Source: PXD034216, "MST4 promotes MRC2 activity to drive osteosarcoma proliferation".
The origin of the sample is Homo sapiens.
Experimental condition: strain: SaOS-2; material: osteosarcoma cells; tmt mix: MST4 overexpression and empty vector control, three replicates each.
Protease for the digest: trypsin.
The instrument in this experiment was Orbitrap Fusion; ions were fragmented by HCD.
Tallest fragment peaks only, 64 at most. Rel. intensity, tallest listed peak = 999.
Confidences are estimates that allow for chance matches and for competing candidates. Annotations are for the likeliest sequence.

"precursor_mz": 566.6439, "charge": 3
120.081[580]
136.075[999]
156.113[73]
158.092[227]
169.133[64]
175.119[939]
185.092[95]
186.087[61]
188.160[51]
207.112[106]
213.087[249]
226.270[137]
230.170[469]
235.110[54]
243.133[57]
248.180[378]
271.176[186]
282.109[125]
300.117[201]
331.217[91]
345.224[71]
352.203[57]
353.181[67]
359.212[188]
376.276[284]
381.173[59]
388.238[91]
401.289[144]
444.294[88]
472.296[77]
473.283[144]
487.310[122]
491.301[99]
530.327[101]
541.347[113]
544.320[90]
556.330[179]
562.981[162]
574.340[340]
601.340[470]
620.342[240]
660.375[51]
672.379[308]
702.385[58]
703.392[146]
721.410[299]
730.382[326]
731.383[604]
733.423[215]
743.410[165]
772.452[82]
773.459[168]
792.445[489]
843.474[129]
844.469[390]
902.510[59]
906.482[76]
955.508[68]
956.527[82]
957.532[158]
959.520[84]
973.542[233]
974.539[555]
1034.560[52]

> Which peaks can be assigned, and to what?
imm. F: 120.081
imm. Y: 136.075
y1-NH3: 158.092
y1: 175.119
internal GQ: 186.087
internal SF-CO: 207.112
cleaved tag: 230.170
internal SF: 235.110
y2-NH3: 271.176
b2: 388.238
y4: 473.283
b3: 487.310
y5: 544.320
b4-H2O: 556.330
b4: 574.340
y6: 601.340
y7: 672.379
b5-H2O: 703.392
b5: 721.410
y8: 743.410
b6: 792.445
y9: 906.482
b7: 955.508

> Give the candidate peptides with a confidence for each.
(tmt)-SAVSFAYAAGAGQLR [secure]

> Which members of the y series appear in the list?
y1, y4, y5, y6, y7, y8 and y9.

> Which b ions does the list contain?
b2, b3, b4, b5, b6 and b7.